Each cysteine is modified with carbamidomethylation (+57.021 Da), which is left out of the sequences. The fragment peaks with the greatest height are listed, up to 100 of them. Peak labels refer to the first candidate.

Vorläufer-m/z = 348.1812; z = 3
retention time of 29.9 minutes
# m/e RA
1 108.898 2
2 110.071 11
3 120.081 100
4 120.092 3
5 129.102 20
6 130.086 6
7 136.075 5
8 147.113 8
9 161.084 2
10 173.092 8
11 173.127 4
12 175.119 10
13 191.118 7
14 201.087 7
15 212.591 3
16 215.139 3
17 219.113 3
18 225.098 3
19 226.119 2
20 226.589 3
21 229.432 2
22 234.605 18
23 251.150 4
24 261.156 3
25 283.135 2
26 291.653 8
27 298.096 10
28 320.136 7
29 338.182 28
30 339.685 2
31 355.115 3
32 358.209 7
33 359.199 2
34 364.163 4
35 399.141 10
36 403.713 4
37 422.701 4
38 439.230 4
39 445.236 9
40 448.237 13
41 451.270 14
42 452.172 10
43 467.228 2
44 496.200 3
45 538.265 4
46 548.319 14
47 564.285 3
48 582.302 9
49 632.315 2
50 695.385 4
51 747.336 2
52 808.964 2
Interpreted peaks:
| m/z | ion |
|---|---|
| 147.11 | y1 |
| 261.16 | y2 |
| 358.21 | y3 |
| 582.30 | y5 |
| 291.65 | y5(2+) |
| 695.39 | y6 |
| 448.24 | y8(2+) |
| 219.11 | b2 |
| 129.10 | y1-H2O |
| 130.09 | y1-NH3 |
| 564.29 | y5-H2O |
| 339.69 | y6-NH3(2+) |
| 403.71 | y7-H2O(2+) |
| 439.23 | y8-H2O(2+) |
| 191.12 | a2 |
| 173.09 | internal-AE-CO |
| 201.09 | internal-AE |
| 225.10 | internal-HS |
| 251.15 | internal-LH |
| 338.18 | internal-LHS |
| 467.23 | internal-ELHS |
| 110.07 | imm. H |
| 120.08 | imm. F |
Rank 1: FAELHSPNK
Chance of being right: 99%
Modifications: none | Chemical formula: C47H71N13O14 | Calculated mass: 1041.5243 Da | Error: -2.5 ppm | Bond coverage: 7 of 8 | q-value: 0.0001 | Species: Cricetulus griseus | Observed mass: 1041.522 Da

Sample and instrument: Material from Cricetulus griseus was analysed. The sample: strain: CHO-K1 (monoclonal antibody producing); material: cells; medium: SFM-II; treatment: temperature shift to 31 °C. Enzyme used for proteolysis: trypsin. The mass spectrometer used was Orbitrap Eclipse, with HCD as the fragmentation method.